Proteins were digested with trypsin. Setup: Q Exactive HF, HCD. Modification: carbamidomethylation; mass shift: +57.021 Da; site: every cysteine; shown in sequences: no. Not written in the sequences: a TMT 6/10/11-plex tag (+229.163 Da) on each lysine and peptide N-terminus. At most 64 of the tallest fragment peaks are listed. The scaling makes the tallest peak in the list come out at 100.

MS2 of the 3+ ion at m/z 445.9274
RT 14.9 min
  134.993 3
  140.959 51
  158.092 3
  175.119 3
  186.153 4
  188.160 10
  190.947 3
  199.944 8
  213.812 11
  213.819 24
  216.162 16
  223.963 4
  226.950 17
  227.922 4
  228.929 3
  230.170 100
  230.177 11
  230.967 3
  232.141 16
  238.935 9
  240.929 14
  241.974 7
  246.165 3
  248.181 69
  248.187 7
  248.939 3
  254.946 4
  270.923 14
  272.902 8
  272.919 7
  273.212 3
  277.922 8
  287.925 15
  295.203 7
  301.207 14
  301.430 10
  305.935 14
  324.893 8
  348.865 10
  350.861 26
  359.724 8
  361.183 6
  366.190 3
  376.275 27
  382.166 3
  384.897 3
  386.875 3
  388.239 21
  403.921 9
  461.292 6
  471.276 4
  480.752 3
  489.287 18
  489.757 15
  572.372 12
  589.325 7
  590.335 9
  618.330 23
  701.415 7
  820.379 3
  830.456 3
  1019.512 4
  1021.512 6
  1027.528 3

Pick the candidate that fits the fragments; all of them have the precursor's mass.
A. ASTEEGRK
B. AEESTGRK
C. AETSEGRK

A, which is ASTEEGRK. Number of matched b and y ions: 8 for A, 4 for B and 6 for C.

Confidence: confident
Labelled peaks:
230.170: intact tag
273.212: a1
295.203: y3++
301.207: b1
359.724: y4++
376.275: y1
388.239: b2
461.292: a3
471.276: b3-H2O
480.752: b7++
489.287: b3
572.372: y3-NH3
590.335: a4
618.330: b4
701.415: y4-NH3
830.456: y5-NH3